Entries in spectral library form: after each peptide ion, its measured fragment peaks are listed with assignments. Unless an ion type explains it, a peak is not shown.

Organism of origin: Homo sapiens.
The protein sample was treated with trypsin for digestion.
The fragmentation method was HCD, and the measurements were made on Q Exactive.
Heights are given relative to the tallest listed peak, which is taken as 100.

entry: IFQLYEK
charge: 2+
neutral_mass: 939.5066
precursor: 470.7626
101.071/8 <imm(Q)>|120.081/81 <imm(F)>|129.102/25 <y1-H2O>|136.075/29 <imm(Y)>|
147.113/27 <y1>|233.164/89 <a2>|258.144/11 <y2-H2O>|261.158/29 <b2>|
389.217/8 <b3>|439.219/40 <y3>|552.297/28 <y4>|662.345/25 <y5-H2O>|
663.333/36 <y5-NH3>|680.360/84 <y5>|827.428/100 <y6>
//
Reliability: 99%

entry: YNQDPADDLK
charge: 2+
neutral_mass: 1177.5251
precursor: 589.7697
101.071/20 <imm(Q)>|129.102/5 <y1-H2O>|136.076/58 <imm(Y)>|147.112/9 <y1>|
260.195/6 <y2>|261.086/8 <b2-NH3>|278.114/26 <b2>|284.124/4 <internal DPA>|
329.673/4 <y6++>|344.145/7 <internal DDL>|389.144/5 <b3-NH3>|399.148/8 <internal DPAD>|
490.242/7 <y4>|521.196/5 <b4>|658.339/100 <y6>|773.370/30 <y7>|
883.413/7 <y8-H2O>|884.401/26 <y8-NH3>|901.419/21 <y8>|1015.468/5 <y9>
//
Reliability: 99%

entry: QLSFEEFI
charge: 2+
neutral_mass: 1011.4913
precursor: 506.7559
102.055/7 <imm(E)>|120.081/100 <imm(F)>|132.102/59 <y1>|173.129/2 <internal LS-CO>|
201.124/2 <internal LS>|207.112/2 <internal SF-CO>|214.155/5 <a2>|235.108/5 <internal SF>|
241.081/2 <internal EE-H2O>|242.150/5 <b2>|249.124/2 <internal FE-CO>|259.092/5 <internal EE>|
277.118/6 <internal FE>|279.170/20 <y2>|311.171/2 <b3-H2O>|312.153/1 <b3-NH3>|
329.181/9 <b3>|364.149/6 <internal SFE>|388.147/2 <internal FEE-H2O>|406.161/7 <internal FEE>|
458.241/12 <b4-H2O>|459.227/7 <b4-NH3>|476.248/2 <b4>|477.237/2 <internal LSFE>|
493.193/8 <internal SFEE>|587.280/7 <b5-H2O>|588.271/5 <b5-NH3>|605.296/5 <b5>|
716.323/14 <b6-H2O>|734.335/13 <b6>|863.384/3 <b7-H2O>|881.395/2 <b7>
//
Reliability: 99%

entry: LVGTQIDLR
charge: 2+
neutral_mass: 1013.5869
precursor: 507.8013
101.071/11 <imm(Q)>|175.119/18 <y1>|185.165/91 <a2>|213.160/29 <b2>|
288.203/30 <y2>|385.220/4 <y3-H2O>|403.229/4 <y3>|442.254/3 <y8-H2O++>|
470.260/67 <internal QIDL>|516.313/6 <y4>|644.372/5 <y5>|745.421/6 <y6>|
784.431/6 <y7-H2O>|802.441/100 <y7>|901.503/10 <y8>
//
Reliability: 99%

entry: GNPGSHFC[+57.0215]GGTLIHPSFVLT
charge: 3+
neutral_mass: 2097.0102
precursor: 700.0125
102.055/15 <y1-H2O>|110.072/14 <imm(H)>|120.066/99 <y1>|120.080/4 <imm(F)>|
133.043/3 <imm(C(cam))>|155.045/9 <b2-NH3>|172.072/18 <b2>|213.160/3 <internal VL>|
215.138/22 <y2-H2O>|233.149/42 <y2>|314.148/3 <internal PSF-H2O>|332.159/9 <internal PSF>|
391.711/2 <y7-H2O++>|431.230/12 <internal PSFV>|544.311/2 <internal PSFVL>|645.363/4 <y6-H2O>|
663.363/3 <y6>|694.007/10 <precursor-H2O+++>|694.345/19 <precursor-NH3+++>|697.302/7 <b7>|
718.328/20 <b14++>|766.860/2 <b15++>|810.377/3 <b16++>|857.337/3 <b8>|
874.900/23 <b17-H2O++>|875.402/27 <b17-NH3++>|883.907/34 <b17++>|924.421/10 <b18-H2O++>|
933.439/100 <b18++>|963.974/10 <y18++>|964.484/17 <y18++ iso1>|981.467/4 <b19-NH3++>|
989.984/32 <b19++>|1185.494/3 <b12>|1298.577/15 <b13>|1435.667/15 <b14>
//
Reliability: 99%